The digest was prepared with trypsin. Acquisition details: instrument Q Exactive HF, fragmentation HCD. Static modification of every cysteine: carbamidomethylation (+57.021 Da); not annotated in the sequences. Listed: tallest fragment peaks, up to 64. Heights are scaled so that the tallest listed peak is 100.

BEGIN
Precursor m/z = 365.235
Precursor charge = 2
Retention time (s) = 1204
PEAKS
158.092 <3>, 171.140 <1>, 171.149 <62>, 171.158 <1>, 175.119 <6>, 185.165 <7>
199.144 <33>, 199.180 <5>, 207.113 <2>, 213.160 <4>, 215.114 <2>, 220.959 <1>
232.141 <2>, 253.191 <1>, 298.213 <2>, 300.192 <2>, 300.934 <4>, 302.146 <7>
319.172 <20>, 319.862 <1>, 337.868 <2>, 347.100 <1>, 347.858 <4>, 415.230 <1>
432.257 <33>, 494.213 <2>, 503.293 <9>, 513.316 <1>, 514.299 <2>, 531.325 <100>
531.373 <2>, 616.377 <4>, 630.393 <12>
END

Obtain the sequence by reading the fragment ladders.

Precursor m/z 365.235 at 2+ works out to 728.455 Da neutral mass.

Start at 19.018 (water plus a proton) and follow the y series from the C-terminus:
y1 175.119: +156.101 = R
y2 232.141: +57.022 = G
y3 319.172: +87.031 = S
y4 432.257: +113.085 = L/I
y5 531.325: +99.068 = V
y6 630.393: +99.068 = V
From the last y ion up to MH+: 99.07 = V

b series, read from the N-terminus, beginning at a proton (1.007):
b2 199.144: +198.137 = possibly V + V
b3 298.213: +99.069 = V

matched_peptide = VVVISGR; calculated_mass = 728.454 Da. Note that the steps do not separate L from I.

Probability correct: 0.99
Labelled peaks: y1-NH3 (158.092), a2 (171.149), y1 (175.119), int(VI-CO) (185.165), b2 (199.144), int(VI) (213.160), y2-NH3 (215.114), y2 (232.141), b3 (298.213), int(VIS) (300.192), y3-NH3 (302.146), y3 (319.172), y4-NH3 (415.230), y4 (432.257), y5-H2O (513.316), y5-NH3 (514.299), y5 (531.325), y6 (630.393)